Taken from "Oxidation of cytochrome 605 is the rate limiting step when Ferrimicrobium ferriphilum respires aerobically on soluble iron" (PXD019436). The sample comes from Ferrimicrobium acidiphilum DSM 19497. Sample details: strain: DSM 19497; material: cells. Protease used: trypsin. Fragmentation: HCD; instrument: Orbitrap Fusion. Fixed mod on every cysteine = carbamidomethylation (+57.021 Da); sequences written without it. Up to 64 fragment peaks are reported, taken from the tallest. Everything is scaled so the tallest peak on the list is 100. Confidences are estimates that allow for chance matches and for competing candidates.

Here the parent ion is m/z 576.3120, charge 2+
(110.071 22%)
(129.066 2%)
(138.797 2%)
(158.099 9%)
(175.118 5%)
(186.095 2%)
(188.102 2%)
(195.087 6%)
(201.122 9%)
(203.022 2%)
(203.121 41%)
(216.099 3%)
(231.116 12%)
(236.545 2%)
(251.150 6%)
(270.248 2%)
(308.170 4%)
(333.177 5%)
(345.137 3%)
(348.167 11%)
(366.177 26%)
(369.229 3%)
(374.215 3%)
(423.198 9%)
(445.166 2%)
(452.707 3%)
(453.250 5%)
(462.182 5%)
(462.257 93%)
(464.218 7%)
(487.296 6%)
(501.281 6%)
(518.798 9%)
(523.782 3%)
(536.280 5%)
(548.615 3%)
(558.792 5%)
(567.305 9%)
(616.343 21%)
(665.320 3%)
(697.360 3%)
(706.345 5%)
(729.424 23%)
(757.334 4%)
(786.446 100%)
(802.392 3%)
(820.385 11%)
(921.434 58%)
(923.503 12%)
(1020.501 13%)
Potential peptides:
* DLHGIELAQR: 99%
Formula: C49H82N16O16; Theoretical neutral mass: 1150.6095 Da; Matched intensity: 63%; Bond coverage: 8 of 9; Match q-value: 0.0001; From protein: Phosphoribosylaminoimidazole-succinocarboxamide synthase (purC2, A0A0D8FVF3); Position in protein: 158-167; Protein's organism: Ferrimicrobium acidiphilum; Precursor neutral mass: 1150.609 Da; Stretches of unproven order: A8-Q9
Peak annotations:
110.071  imm H
175.118  y1
195.087  internal HG
201.122  a2
251.150  internal LH
308.170  internal LHG
348.167  b3-18
366.177  b3
374.215  y3
423.198  b4
453.250  y8-18^2
462.257  y8^2
487.296  y4
518.798  y9^2
536.280  b5
567.305  precursor-18^2
616.343  y5
665.320  b6
729.424  y6
786.446  y7
923.503  y8
Apparently also in the isolation window: MVTNELMGEK/2 at m/z 576.28, with b2 231.116, y3 333.177, y4 464.218, y6 706.345, y7 820.385, y8 921.434, y9 1020.501